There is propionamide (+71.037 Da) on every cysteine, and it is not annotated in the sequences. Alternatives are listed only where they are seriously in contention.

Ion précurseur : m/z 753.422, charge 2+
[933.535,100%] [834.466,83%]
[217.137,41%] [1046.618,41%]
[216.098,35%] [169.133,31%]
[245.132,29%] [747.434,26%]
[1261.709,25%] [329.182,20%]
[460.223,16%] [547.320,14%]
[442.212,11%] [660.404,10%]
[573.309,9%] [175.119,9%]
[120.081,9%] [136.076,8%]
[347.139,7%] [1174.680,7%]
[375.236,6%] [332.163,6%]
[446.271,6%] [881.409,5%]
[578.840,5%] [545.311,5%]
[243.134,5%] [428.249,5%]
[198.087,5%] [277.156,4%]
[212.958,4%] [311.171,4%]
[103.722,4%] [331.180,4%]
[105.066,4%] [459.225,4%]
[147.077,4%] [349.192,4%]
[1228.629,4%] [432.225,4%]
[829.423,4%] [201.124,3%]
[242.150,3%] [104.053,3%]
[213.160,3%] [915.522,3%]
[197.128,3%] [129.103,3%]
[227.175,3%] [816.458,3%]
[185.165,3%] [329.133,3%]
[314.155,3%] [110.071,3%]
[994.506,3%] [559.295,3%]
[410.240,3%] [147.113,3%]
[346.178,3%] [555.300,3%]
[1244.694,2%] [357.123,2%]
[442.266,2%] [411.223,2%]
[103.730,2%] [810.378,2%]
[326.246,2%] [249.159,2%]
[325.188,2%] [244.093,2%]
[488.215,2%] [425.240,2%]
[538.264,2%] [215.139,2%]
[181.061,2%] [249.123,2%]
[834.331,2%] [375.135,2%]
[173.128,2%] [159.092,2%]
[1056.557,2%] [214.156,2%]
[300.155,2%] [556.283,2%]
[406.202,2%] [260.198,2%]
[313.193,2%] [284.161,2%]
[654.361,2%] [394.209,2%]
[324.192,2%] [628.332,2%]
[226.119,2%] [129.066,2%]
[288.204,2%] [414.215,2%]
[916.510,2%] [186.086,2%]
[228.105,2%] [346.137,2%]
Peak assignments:
mz,ion
175.119,y1 +R
288.204,y2 +L
375.236,y3 +S
446.271,y4 +A
547.320,y5 +T
660.404,y6 +I
747.434,y7 +S
834.466,y8 +S
933.535,y9 +V
1046.618,y10 +I
1174.680,y11 +Q
1261.709,y12 +S
245.132,b2 +LM
332.163,b3 +S
460.223,b4 +Q
573.309,b5 +I
816.458,y8-H2O
915.522,y9-H2O
916.510,y9-NH3
578.840,y11-H2O++
1244.694,y12-NH3
314.155,b3-H2O
442.212,b4-H2O
555.300,b5-H2O
556.283,b5-NH3
654.361,b6-H2O
217.137,a2
432.225,a4
545.311,a5
173.128,internal SI-CO
185.165,internal IV-CO
197.128,internal IT-H2O
198.087,internal SQ-H2O
201.124,internal SI
213.160,internal IV
214.156,internal QI-CO
215.139,internal IT
216.098,internal SQ
242.150,internal QI
311.171,internal SQI-H2O
329.182,internal SQI
347.139,internal MSQ
428.249,internal SQIV
104.053,imm(M)
Potential peptides:
1) LMSQIVSSITASLR, 0.99
Molecular formula: C64H116N18O21S
Bonds covered: 12 of 13
Order not shown by the fragments: L1-M2

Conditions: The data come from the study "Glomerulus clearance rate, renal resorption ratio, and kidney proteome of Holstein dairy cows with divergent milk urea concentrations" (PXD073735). Species: Bos taurus. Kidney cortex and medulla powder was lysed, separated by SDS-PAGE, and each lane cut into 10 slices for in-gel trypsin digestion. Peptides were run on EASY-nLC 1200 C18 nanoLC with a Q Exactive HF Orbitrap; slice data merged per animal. The sample: strain: German Holstein; material: kidney cortex and medulla; medium: total mixed ration, 15% crude protein. The protease used was trypsin. The mass spectrometer was Q Exactive HF.